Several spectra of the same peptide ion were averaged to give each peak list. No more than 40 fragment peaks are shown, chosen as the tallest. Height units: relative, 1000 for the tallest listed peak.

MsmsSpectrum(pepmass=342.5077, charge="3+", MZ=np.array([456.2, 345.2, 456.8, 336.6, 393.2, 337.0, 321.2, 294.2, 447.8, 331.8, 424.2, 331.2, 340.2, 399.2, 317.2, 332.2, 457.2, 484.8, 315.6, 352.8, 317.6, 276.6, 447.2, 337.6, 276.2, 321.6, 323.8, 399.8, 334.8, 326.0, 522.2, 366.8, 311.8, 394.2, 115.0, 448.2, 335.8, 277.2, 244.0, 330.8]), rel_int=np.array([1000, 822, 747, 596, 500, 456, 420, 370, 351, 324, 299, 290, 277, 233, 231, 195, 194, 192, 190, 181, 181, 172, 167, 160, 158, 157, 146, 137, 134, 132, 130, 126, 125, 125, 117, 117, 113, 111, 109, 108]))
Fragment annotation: 294.2 (y2), 393.2 (y3), 522.2 (y4), 326.0 (y5++), 399.2 (y6++), 456.2 (y7++), 484.8 (y8++), 115.0 (b2), 366.8 (b7++), 276.2 (y2-H2O), 336.6 (precursor-H2O+++), 394.2 (y3 M+1)
Best candidate: GGNM[Oxidation]KEVFK
Conf.: near certain
Not ruled out: nothing close
Mods: oxidation on M4 | Chemical formula: C44H72N12O14S | Theoretical neutral mass: 1024.5012 Da | Intensity explained: 35% | Backbone bonds with an ion: 7 of 8 | Residues the ladder does not order: F8-K9

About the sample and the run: The sample was sourced from Danio rerio. Fragmentation was done with CID. Fragment tolerance: 0.5 m/z.